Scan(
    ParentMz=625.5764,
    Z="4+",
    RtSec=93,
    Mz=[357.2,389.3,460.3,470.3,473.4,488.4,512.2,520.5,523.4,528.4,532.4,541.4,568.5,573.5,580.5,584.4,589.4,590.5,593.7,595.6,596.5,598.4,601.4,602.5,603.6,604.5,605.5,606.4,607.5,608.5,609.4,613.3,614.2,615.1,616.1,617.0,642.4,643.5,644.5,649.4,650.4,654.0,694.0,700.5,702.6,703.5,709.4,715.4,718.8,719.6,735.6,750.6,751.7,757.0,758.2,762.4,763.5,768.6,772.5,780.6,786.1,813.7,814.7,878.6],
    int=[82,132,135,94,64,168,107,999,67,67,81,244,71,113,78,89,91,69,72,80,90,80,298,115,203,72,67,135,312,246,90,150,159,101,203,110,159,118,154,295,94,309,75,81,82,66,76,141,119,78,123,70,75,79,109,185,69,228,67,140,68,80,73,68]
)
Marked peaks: 357.2 -> b3 | 389.3 -> y3 | 460.3 -> y4 | 470.3 -> b4 | 523.4 -> b5-H2O | 541.4 -> b5 | 573.5 -> y5 | 642.4 -> b6 | 644.5 -> y6 | 715.4 -> y7 | 718.8 -> y14++ | 768.6 -> y15++ | 878.6 -> y8
Proposed peptide: DIQLATPPQVGEAATEYAALAELK, high, 99%
Elemental formula: C111H179N27O38
Theoretical neutral mass: 2498.2904 Da
Precursor error: -5.6 ppm
Explained intensity: 20%
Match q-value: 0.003
Order not fixed by the main ion series: D1-Q3, P7-Q9, G11-E16, E22-K24

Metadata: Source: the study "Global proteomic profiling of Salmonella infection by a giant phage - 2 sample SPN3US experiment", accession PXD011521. The protease used was trypsin. The spectra were recorded on LTQ Orbitrap Velos. Low-resolution MS/MS; allow 0.5 m/z on fragment masses.